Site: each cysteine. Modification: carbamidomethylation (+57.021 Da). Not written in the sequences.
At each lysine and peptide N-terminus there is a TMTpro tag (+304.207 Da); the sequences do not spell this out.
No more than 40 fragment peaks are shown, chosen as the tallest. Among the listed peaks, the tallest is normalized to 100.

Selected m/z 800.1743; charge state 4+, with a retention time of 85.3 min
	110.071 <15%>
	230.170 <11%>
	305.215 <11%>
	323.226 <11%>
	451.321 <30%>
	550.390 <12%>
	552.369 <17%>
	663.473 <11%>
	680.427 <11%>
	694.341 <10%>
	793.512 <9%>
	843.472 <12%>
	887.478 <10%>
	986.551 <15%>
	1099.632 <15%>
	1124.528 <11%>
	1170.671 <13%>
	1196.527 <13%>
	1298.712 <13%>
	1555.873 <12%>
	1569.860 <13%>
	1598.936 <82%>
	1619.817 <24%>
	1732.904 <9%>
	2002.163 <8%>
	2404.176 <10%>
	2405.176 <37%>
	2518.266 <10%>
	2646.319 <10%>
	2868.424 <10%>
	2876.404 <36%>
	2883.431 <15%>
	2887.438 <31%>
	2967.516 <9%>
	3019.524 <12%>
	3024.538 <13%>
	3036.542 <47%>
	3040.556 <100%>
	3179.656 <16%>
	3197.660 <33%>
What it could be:
  MEEICGGDKPFLAPNDLQTK with a sodium ion in place of a proton (+21.982 Da); the site is not settled | 40%
Matched peaks: 305.215 cleaved tag | 451.321 y1 | 552.369 y2 | 680.427 y3 | 694.341 b3 | 793.512 y4 | 1196.527 b8 | 1569.860 y11 | 2002.163 y12 | 2405.176 b16 | 2518.266 b17 | 2646.319 b18

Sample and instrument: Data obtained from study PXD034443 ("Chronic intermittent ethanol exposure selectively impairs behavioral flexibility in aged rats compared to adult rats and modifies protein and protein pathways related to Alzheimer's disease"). The biological material was derived from Rattus norvegicus. Conditions of this sample: material: hippocampus; time: young adult (8 weeks old at start); tmt mix: ethanol gavage and water gavage rats; fraction: 2. Proteolysis was carried out with trypsin. Note that the instrument was Q Exactive HF.